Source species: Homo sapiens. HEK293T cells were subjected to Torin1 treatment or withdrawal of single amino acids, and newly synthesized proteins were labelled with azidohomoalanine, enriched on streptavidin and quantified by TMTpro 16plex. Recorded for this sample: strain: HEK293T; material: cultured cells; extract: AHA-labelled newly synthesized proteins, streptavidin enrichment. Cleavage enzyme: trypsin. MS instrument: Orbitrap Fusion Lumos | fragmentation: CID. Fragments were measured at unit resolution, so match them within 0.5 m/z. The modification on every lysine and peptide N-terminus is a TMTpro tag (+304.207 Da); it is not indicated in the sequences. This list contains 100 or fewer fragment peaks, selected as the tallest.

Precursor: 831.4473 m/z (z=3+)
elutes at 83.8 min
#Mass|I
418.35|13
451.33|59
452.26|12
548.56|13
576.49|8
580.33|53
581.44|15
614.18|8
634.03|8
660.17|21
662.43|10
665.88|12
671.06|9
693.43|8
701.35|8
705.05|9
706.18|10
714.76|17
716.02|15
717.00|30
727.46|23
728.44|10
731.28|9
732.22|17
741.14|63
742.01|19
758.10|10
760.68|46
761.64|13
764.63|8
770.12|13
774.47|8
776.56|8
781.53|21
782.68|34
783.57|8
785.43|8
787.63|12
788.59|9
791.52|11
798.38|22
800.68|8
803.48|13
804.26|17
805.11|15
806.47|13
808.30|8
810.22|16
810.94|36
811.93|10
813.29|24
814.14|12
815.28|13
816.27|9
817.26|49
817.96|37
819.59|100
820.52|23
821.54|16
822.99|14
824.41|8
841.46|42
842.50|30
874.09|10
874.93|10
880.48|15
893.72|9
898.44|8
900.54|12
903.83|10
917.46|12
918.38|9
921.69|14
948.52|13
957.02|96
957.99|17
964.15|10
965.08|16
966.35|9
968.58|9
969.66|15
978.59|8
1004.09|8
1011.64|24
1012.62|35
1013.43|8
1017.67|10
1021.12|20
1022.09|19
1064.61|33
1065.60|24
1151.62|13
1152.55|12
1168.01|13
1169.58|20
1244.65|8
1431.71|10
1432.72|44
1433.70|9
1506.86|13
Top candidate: LEQELFSGGN[Deamidated]TGINFEK
P(correct): 65%
Runners-up: LEQ[Deamidated]ELFSGGNTGINFEK, probability 10%; LEQELFSGGNTGINFEK isolated at M+1, probability 10%; another sequence or form, probability 15%
Fragment matches for the first candidate: 418.35 [b(1)], 451.33 [y(1)], 452.26 [y(1) 13C], 576.49 [b(7)(2+)], 580.33 [y(2)], 581.44 [y(2) 13C], 614.18 [y(8)(2+)], 727.46 [y(3)], 728.44 [y(3) 13C], 741.14 [b(11)(2+)], 770.12 [b(12)(2+)], 776.56 [a(4)], 824.41 [y(4)-17], 841.46 [y(4)], 900.54 [b(5)-17 or y(14)-18(2+)], 917.46 [b(5)], 918.38 [b(5) 13C], 957.02 [b(15)(2+)], 1011.64 [y(6)], 1012.62 [b(16)-18(2+)], 1064.61 [b(6)], 1065.60 [b(6) 13C], 1151.62 [b(7)]